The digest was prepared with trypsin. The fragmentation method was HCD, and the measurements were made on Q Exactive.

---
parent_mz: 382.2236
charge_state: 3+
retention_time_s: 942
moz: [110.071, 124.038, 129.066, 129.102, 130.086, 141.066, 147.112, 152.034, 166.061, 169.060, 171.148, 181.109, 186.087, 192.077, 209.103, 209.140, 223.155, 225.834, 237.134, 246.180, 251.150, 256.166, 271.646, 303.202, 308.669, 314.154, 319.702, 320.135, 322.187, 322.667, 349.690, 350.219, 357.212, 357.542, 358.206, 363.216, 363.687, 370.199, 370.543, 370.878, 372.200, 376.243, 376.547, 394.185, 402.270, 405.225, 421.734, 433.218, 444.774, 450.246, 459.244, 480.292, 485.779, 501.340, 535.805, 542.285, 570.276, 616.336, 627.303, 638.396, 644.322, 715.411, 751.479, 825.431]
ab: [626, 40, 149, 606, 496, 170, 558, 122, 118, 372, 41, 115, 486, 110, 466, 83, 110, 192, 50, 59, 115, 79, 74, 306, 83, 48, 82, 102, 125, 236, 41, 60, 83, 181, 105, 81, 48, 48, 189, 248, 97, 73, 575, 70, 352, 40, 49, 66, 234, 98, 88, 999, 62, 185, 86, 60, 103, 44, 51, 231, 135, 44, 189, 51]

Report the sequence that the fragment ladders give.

The precursor at m/z 382.2236, charge 3+, has a neutral mass of 1143.649 Da.

y ions in order from the C-terminus, measured from water plus a proton (19.018):
y1 147.112: +128.094 = K
y2 246.180: +99.068 = V
y3 303.202: +57.022 = G
y4 402.270: +99.068 = V
y5 501.340: +99.070 = V
y6 638.396: +137.056 = H
y7 751.479: +113.083 = L/I
The last y ion falls 393.18 short of MH+, which corresponds to unidentified residues

Stepping through the b ions from the N-terminus, beginning from a proton (1.007):
b2 186.087: +185.080 = a gap that could be A + N, or G + Q
b4 394.185: +208.098 = a gap that could be A + H
b6 644.322: +250.137 = a gap that could be H + L/I

So far the sequence reads <185.080><208.098>LHVVGVK, with masses in place of the unread parts. Read L as L or I.

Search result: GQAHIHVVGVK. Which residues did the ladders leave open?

GQ accounts for the 185.080 gap (calc. 185.080).
AH accounts for the 208.098 gap (calc. 208.096).
Its calculated mass is 1143.651 Da, and the precursor gives 1143.649.

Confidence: high
Peak annotations:
| m/z | ion |
|---|---|
| 110.07 | H immonium |
| 129.10 | y1-H2O |
| 130.09 | y1-NH3 |
| 147.11 | y1 |
| 169.06 | b2-NH3 |
| 181.11 | internal AH-CO |
| 186.09 | b2 |
| 209.10 | internal AH |
| 209.14 | internal HV-CO |
| 223.16 | internal HI-CO |
| 237.13 | internal HV |
| 246.18 | y2 |
| 251.15 | internal HI |
| 256.17 | internal VVG |
| 303.20 | y3 |
| 314.15 | b6-NH3²⁺ |
| 319.70 | y6²⁺ |
| 322.19 | internal AHI |
| 322.67 | b6²⁺ |
| 350.22 | internal IHV |
| 363.22 | y10³⁺ |
| 363.69 | b7-NH3²⁺ |
| 372.20 | b7²⁺ |
| 376.24 | y7²⁺ |
| 376.55 | precursor-NH3³⁺ |
| 394.19 | b4 |
| 402.27 | y4 |
| 421.73 | b8²⁺ |
| 444.77 | y8²⁺ |
| 450.25 | b9²⁺ |
| 459.24 | internal AHIH |
| 480.29 | y9²⁺ |
| 501.34 | y5 |
| 535.81 | y10-NH3²⁺ |
| 627.30 | b6-NH3 |
| 638.40 | y6 |
| 644.32 | b6 |
| 751.48 | y7 |
| 825.43 | b8-NH3 |